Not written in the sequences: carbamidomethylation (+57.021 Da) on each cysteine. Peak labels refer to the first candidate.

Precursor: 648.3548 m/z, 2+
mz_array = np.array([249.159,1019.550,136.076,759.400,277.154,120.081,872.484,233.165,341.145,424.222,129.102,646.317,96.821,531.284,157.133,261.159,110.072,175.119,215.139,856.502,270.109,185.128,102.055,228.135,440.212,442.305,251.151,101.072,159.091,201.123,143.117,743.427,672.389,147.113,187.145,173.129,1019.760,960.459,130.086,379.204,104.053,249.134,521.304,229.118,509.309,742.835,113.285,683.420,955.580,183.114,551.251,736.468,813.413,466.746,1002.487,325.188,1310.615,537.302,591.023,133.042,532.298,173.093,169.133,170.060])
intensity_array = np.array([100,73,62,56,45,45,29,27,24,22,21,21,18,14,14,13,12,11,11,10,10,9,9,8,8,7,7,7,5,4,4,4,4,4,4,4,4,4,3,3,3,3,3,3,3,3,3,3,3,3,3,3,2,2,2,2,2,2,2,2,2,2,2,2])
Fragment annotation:
175.119	y1+
531.284	y4+
646.317	y5+
759.400	y6+
872.484	y7+
1019.550	y8+
277.154	b2+
424.222	b3+
537.302	b4+
249.159	a2+
509.309	a4+
201.123	int ID-CO
228.135	int IN
229.118	int ID
233.165	int IF-CO
261.159	int IF
102.055	imm(E)
120.081	imm(F)
136.076	imm(Y)
Peptide: YIFIIDEINR
Estimated probability: 99%
Other contenders: none in contention
PTMs: none
Elemental formula: C61H94N14O17
Calculated monoisotopic mass: 1294.6921 Da
Error: +2.2 ppm
Share of listed intensity explained: 68%
Bond coverage: 6 of 9
Measured neutral mass: 1294.695 Da

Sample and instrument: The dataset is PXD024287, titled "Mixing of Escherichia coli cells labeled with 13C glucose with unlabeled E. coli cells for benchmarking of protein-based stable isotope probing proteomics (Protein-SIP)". Organism of origin: Escherichia coli. The sample: strain: K-12; material: cell pellet; medium: M9 minimal medium with glucose. The proteins underwent trypsin digestion. Fragmentation by HCD; spectra measured on Q Exactive Plus.